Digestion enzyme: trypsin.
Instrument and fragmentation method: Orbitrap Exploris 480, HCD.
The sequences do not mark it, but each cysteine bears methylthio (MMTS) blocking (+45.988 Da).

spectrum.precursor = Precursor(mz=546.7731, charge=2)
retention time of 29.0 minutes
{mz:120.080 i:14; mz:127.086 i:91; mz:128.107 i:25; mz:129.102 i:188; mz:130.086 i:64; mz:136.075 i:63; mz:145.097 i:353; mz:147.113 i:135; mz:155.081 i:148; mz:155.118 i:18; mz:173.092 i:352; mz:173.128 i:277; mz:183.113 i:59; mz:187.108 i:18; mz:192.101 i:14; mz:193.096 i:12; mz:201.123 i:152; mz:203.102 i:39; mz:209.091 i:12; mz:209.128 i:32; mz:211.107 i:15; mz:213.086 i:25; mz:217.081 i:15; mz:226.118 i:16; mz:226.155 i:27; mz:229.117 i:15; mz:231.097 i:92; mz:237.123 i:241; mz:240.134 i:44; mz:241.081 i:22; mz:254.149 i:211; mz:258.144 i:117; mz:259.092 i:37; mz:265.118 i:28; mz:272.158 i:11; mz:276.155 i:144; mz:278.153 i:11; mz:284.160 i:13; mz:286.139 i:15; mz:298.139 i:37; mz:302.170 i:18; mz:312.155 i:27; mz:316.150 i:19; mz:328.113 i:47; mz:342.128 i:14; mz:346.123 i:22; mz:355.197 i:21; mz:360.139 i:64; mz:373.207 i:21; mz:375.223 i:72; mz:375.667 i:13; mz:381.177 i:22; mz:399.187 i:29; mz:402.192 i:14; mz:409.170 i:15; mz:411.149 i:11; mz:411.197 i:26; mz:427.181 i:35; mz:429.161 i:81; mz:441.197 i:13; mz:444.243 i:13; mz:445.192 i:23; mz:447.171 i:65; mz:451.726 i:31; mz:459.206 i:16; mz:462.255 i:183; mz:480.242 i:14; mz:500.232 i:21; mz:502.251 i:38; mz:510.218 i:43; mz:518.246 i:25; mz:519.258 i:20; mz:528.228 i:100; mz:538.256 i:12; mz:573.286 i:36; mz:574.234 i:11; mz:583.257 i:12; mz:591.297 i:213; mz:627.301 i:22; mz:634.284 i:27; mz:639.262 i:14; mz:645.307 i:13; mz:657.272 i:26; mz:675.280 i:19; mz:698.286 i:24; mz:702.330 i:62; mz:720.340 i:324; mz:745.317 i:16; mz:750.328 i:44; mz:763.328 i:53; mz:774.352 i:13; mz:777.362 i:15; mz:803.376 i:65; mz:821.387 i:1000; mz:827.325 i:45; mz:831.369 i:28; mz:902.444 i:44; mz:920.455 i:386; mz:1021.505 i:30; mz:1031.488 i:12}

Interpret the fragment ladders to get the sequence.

The precursor ion at m/z 546.7731 carries charge 2+, so its neutral mass is 1091.532 Da.

y fragments, read from the C-terminus, starting with one water and one proton (19.018):
y1 147.113: +128.095 = K
y2 276.155: +129.042 = E
y3 375.223: +99.068 = V
y4 462.255: +87.032 = S
y5 591.297: +129.042 = E
y6 720.340: +129.043 = E
y7 821.387: +101.047 = T
y8 920.455: +99.068 = V
y9 1021.505: +101.050 = T
Delta mass, final y ion to intact peptide (MH+): 71.03 = A

b ions read from the N-terminal end; the starting point is a proton (1.007):
b2 173.092: +172.085 = a gap that fits A + T (order open)
b3 272.158: +99.066 = V
b4 373.207: +101.049 = T
b5 502.251: +129.044 = E

Result: ATVTEESVEK, 1091.535 Da (calculated).

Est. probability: 99%
What each peak is:
  147.113 y1
  276.155 y2
  375.223 y3
  462.255 y4
  591.297 y5
  720.340 y6
  821.387 y7
  411.197 y7^2+
  920.455 y8
  1021.505 y9
  173.092 b2
  272.158 b3
  373.207 b4
  502.251 b5
  129.102 y1-H2O
  130.086 y1-NH3
  258.144 y2-H2O
  444.243 y4-H2O
  573.286 y5-H2O
  702.330 y6-H2O
  803.376 y7-H2O
  402.192 y7-H2O^2+
  902.444 y8-H2O
  451.726 y8-H2O^2+
  155.081 b2-H2O
  254.149 b3-H2O
  355.197 b4-H2O
  145.097 a2
  538.256 precursor-NH3^2+
  173.128 int TV-CO
  183.113 int TV-H2O
  187.108 int SV
  201.123 int TV
  203.102 int TE-CO
  211.107 int VE-H2O
  213.086 int TE-H2O
  217.081 int ES
  229.117 int VE
  231.097 int TE
  241.081 int EE-H2O
  259.092 int EE
  284.160 int TVT-H2O
  298.139 int ESV-H2O
  302.170 int TVT
  316.150 int ESV
  328.113 int EES-H2O
  342.128 int TEE-H2O
  346.123 int EES
  360.139 int TEE
  445.192 int EESV
  447.171 int TEES
  459.206 int VTEE